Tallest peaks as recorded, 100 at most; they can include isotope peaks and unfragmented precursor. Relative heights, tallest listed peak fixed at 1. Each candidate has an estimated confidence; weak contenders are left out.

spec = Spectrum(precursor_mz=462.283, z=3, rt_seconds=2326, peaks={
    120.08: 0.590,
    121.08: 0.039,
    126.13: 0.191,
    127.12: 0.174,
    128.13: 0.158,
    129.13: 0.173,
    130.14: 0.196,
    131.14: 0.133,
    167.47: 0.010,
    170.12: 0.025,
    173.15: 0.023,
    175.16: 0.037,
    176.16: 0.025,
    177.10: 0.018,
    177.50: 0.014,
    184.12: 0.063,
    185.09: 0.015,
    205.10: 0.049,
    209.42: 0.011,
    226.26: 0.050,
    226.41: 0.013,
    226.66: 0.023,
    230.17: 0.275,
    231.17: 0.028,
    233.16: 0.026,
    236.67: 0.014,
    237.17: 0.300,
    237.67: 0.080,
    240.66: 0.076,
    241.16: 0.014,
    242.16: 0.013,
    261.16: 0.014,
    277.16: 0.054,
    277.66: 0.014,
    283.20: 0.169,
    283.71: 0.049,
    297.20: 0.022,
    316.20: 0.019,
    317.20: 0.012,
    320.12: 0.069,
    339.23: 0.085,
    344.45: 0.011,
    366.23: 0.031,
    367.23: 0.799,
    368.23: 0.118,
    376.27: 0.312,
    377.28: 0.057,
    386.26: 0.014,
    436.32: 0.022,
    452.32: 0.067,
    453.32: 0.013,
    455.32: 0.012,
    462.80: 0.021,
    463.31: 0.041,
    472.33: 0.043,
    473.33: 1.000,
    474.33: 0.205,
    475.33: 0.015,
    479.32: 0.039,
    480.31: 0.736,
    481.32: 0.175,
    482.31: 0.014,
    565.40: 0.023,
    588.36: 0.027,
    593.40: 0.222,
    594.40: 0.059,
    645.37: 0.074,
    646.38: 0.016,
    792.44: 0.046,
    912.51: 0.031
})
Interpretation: (tmt)-HLIFGDPK(tmt)
Conf.: secure
Modifications: a TMT 6/10/11-plex tag on the N-terminus and a TMT 6/10/11-plex tag on K8
Monoisotopic mass: 1383.8280 Da
Intensity explained: 89%
Organism: Homo sapiens
Order not fixed by the main ion series: none
Labelled peaks:
imm(F): 120.08
imm(F) iso1: 121.08
reporter: 126.13
reporter: 127.12
reporter: 128.13
reporter: 129.13
reporter: 130.14
reporter: 131.14
internal-FG-CO: 177.10
b1 2+: 184.12
internal-FG: 205.10
intact tag: 230.17
intact tag iso1: 231.17
internal-IF-CO: 233.16
y2 2+: 237.17
y2 2+ iso1: 237.67
b2 2+: 240.66
b2 2+ iso1: 241.16
internal-IF: 261.16
b3 2+: 297.20
internal-FGD: 320.12
a1: 339.23
b1: 367.23
b1 iso1: 368.23
y1: 376.27
y1 iso1: 377.28
a2: 452.32
a2 iso1: 453.32
y2-H2O: 455.32
y2: 473.33
y2 iso1: 474.33
y2 iso2: 475.33
b2: 480.31
b2 iso1: 481.32
a3: 565.40
y3: 588.36
b3: 593.40
b3 iso1: 594.40
y4: 645.37
y4 iso1: 646.38
y5: 792.44
b6: 912.51

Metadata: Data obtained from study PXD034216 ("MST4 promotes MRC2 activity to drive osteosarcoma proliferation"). The sample material stems from Homo sapiens. The sample: strain: SaOS-2; material: osteosarcoma cells; tmt mix: MST4 overexpression and empty vector control, three replicates each. Protease for the digest: trypsin. Fragmentation: HCD; instrument: Orbitrap Fusion.